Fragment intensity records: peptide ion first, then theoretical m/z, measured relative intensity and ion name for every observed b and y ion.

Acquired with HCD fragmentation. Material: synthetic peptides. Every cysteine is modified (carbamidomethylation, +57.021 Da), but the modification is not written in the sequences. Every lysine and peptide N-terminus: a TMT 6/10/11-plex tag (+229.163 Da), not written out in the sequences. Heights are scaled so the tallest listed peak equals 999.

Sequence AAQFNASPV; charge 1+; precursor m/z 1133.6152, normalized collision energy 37
215.139: 150 y(2)
301.207: 569 b(1)
302.171: 20 y(3)
372.244: 719 b(2)
500.303: 999 b(3)
647.371: 370 b(4)
761.414: 799 b(5)
832.451: 330 b(6)
919.484: 130 b(7)

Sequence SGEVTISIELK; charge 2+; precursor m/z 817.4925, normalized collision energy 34
317.202: 350 b(1)
374.224: 110 b(2)
376.276: 949 y(1)
489.360: 699 y(2)
503.266: 829 b(3)
602.335: 699 b(4)
618.402: 589 y(3)
703.382: 629 b(5)
731.486: 340 y(4)
816.466: 509 b(6)
818.518: 999 y(5)
903.498: 509 b(7)
931.603: 340 y(6)
1016.583: 220 b(8)
1032.650: 539 y(7)
1131.719: 210 y(8)
1145.625: 400 b(9)
1258.709: 190 b(10)

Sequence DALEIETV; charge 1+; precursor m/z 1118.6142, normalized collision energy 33
345.197: 210 b(1)
416.234: 300 b(2)
529.318: 360 b(3)
658.361: 999 b(4)
771.445: 380 b(5)
900.488: 400 b(6)
1001.535: 120 b(7)

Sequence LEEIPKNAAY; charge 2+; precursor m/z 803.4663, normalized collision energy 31
343.254: 270 b(1)
472.297: 180 b(2)
584.871: 110 b(6)²⁺
601.339: 599 b(3)
641.892: 350 b(7)²⁺
677.411: 420 b(8)²⁺
712.929: 480 b(9)²⁺
714.424: 629 b(4)
795.456: 320 y(5)
892.509: 999 y(6)
1005.593: 120 y(7)
1134.636: 120 y(8)
1263.678: 220 y(9)

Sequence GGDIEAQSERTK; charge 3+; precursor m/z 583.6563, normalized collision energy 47
287.192: 40 b(1)
317.216: 80 y(3)²⁺
344.213: 50 b(2)
376.276: 240 y(1)
381.737: 30 y(4)²⁺
425.253: 20 y(5)²⁺
459.240: 999 b(3)
477.323: 260 y(2)
524.801: 110 y(7)²⁺
572.324: 360 b(4)
589.322: 30 y(8)²⁺
633.424: 30 y(3)
645.864: 100 y(9)²⁺
701.367: 430 b(5)
703.378: 10 y(10)²⁺
731.889: 10 y(11)²⁺
772.404: 160 b(6)
849.499: 20 y(5)
900.462: 40 b(7)
987.494: 20 b(8)
1048.595: 30 y(7)
1116.537: 40 b(9)
1177.637: 20 y(8)